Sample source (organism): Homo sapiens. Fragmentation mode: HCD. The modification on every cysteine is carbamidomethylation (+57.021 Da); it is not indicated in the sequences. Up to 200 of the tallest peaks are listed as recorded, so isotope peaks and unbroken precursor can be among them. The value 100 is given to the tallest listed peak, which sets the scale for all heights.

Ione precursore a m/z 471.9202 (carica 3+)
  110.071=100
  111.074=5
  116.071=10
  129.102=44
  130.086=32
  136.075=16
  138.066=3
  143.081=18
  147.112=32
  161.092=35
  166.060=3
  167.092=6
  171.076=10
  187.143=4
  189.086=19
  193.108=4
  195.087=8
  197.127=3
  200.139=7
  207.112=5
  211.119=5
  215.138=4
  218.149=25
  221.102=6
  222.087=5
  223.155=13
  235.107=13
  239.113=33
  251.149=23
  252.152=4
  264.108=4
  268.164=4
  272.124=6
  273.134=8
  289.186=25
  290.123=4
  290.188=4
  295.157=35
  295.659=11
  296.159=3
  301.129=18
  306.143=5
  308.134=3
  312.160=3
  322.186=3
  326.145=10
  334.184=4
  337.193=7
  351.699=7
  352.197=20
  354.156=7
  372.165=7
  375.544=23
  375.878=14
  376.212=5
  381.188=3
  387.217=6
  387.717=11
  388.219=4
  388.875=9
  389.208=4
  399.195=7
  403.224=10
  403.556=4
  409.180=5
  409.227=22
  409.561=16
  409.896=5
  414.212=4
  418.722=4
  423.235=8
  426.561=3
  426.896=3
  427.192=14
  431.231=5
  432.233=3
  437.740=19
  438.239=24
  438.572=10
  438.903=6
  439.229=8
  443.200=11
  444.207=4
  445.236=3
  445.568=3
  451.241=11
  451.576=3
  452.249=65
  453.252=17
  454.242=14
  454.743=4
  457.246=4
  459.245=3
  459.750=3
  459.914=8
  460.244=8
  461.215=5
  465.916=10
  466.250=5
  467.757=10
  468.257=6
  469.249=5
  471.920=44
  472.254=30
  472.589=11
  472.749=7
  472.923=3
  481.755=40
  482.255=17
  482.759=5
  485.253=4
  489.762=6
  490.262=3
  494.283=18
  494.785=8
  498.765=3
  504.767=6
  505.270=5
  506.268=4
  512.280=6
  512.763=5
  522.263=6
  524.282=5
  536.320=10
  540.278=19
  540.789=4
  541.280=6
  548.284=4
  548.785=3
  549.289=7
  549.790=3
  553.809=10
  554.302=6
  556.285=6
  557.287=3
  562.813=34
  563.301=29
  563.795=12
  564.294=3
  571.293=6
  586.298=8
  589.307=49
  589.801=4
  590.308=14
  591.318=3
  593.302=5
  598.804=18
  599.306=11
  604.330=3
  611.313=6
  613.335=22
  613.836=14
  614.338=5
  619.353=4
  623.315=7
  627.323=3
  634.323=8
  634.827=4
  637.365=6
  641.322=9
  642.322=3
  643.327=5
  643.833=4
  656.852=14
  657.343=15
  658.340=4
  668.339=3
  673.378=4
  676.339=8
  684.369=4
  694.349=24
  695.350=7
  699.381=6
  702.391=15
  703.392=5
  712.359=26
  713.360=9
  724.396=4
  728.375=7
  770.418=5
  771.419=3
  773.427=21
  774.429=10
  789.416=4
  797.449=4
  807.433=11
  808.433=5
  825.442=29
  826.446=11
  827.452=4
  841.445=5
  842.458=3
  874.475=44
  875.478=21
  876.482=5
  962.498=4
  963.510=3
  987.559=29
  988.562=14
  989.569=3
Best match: TSTHLTALHYAAK 99%
Modifications: none; Formula: C63H100N18O19; Calculated monoisotopic mass: 1412.7412 Da; Precursor error: -1.7 ppm; Backbone bonds with an ion: 12 of 12; Protein match: Ankyrin repeat domain-containing protein 16 (ANKRD16, Q6P6B7); Protein positions: 271-283; Residues the ladder does not order: none
What each peak is: 147.112 [y1] | 218.149 [y2] | 289.186 [y3] | 452.249 [y4] | 589.307 [y5] | 295.157 [y5^2+] | 702.391 [y6] | 351.699 [y6^2+] | 773.427 [y7] | 387.217 [y7^2+] | 874.475 [y8] | 437.740 [y8^2+] | 987.559 [y9] | 494.283 [y9^2+] | 562.813 [y10^2+] | 375.544 [y10^3+] | 613.335 [y11^2+] | 409.227 [y11^3+] | 656.852 [y12^2+] | 438.239 [y12^3+] | 189.086 [b2] | 427.192 [b4] | 540.278 [b5] | 641.322 [b6] | 712.359 [b7] | 825.442 [b8] | 962.498 [b9] | 481.755 [b9^2+] | 598.804 [b11^2+] | 634.323 [b12^2+] | 129.102 [y1-18] | 130.086 [y1-17] | 200.139 [y2-18] | 553.809 [y10-18^2+] | 554.302 [y10-17^2+] | 604.330 [y11-18^2+] | 171.076 [b2-18] | 272.124 [b3-18] | 409.180 [b4-18] | 522.263 [b5-18] | 623.315 [b6-18] | 312.160 [b6-18^2+] | 694.349 [b7-18] | 807.433 [b8-18] | 589.801 [b11-18^2+] | 161.092 [a2] | 399.195 [a4] | 512.280 [a5] | 684.369 [a7] | 797.449 [a8] | 465.916 [parent-18^3+] | 471.920 [parent^3+] | 143.081 [int. AA] | 187.143 [int. LT-28] | 197.127 [int. LT-18] | 207.112 [int. YA-28] | 211.119 [int. TH-28] | 215.138 [int. LT] | 221.102 [int. TH-18] | 223.155 [int. HL-28] | 235.107 [int. YA] | 239.113 [int. TH] | 251.149 [int. HL] | 273.134 [int. HY-28] | 301.129 [int. HY] | 306.143 [int. YAA] | 308.134 [int. STH-18] | 322.186 [int. ALH] | 326.145 [int. STH] | 334.184 [int. THL-18] | 352.197 [int. THL] | 372.165 [int. HYA] | 414.212 [int. LHY] | 423.235 [int. HLTA] | 439.229 [int. STHL] | 443.200 [int. HYAA] | 110.071 [immonium H] | 136.075 [immonium Y] | 111.074 [immonium H M+1] | 252.152 [int. HL M+1] | 290.188 [y3 M+1] | 295.659 [y5^2+ M+1] | 296.159 [y5^2+ M+2] | 375.878 [y10^3+ M+1] | 376.212 [y10^3+ M+2] | 409.561 [y11^3+ M+1] | 409.896 [y11^3+ M+2] | 438.572 [y12^3+ M+1] | 438.903 [y12^3+ M+2] | 444.207 [int. HYAA M+1] | 453.252 [y4 M+1] | 466.250 [parent-18^3+ M+1] | 472.254 [parent^3+ M+1] | 472.589 [parent^3+ M+2] | 472.923 [parent^3+ M+3] | 482.255 [b9^2+ M+1] | 482.759 [b9^2+ M+2] | 494.785 [y9^2+ M+1] | 541.280 [b5 M+1] | 590.308 [y5 M+1] | 599.306 [b11^2+ M+1] | 613.836 [y11^2+ M+1] | 614.338 [y11^2+ M+2] | 634.827 [b12^2+ M+1] | 642.322 [b6 M+1] | 695.350 [b7-18 M+1] | 703.392 [y6 M+1] | 713.360 [b7 M+1] | 774.429 [y7 M+1] | 808.433 [b8-18 M+1] | 826.446 [b8 M+1] | 827.452 [b8 M+2] | 875.478 [y8 M+1] | 876.482 [y8 M+2] | 963.510 [b9 M+1] | 988.562 [y9 M+1] | 989.569 [y9 M+2]